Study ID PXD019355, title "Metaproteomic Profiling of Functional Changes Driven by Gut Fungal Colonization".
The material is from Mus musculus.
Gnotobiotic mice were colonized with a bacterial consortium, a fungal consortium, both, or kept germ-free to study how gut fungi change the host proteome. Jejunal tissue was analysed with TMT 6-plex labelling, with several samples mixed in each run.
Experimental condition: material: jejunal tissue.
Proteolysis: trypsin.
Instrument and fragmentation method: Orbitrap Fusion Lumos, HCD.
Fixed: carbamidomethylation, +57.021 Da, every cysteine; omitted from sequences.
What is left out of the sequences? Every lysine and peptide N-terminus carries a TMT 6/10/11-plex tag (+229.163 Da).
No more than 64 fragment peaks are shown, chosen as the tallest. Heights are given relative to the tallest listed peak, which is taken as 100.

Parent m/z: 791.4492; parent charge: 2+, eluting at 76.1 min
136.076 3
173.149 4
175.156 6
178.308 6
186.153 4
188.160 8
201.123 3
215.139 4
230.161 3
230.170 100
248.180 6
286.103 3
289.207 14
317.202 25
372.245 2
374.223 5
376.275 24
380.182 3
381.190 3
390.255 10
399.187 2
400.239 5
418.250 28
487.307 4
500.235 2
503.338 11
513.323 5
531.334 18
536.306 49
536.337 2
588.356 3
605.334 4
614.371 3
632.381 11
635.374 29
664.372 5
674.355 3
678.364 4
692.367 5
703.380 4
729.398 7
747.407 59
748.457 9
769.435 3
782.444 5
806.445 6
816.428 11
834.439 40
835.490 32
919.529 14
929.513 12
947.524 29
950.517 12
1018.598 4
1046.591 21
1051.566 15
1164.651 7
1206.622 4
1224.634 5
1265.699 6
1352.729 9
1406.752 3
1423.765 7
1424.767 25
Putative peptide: STLTDSLVCK
Assignment confidence: 99%
Mods: only the fixed ones; Molecular formula: C62[13C]8H122N14[15N]2O22S; Share of listed intensity explained: 81%; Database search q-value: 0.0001; Protein match: Elongation factor 2 (Eef2, P58252); Organism: Mus musculus; Order not shown by the fragments: none
Annotation: internal SL at 201.123 | internal TL at 215.139 | intact tag at 230.170 | a1 at 289.207 | b1 at 317.202 | y1 at 376.275 | a2 at 390.255 | b2-18 at 400.239 | b2 at 418.250 | a3 at 503.338 | b3-18 at 513.323 | b3 at 531.334 | y2 at 536.306 | b4-18 at 614.371 | b4 at 632.381 | y3 at 635.374 | b5-18 at 729.398 | b5 at 747.407 | y4 at 748.457 | precursor-18(2+) at 782.444 | a6 at 806.445 | b6-18 at 816.428 | b6 at 834.439 | y5 at 835.490 | a7 at 919.529 | b7-18 at 929.513 | b7 at 947.524 | y6 at 950.517 | a8 at 1018.598 | b8 at 1046.591 | y7 at 1051.566 | y8 at 1164.651 | b9 at 1206.622 | y9 at 1265.699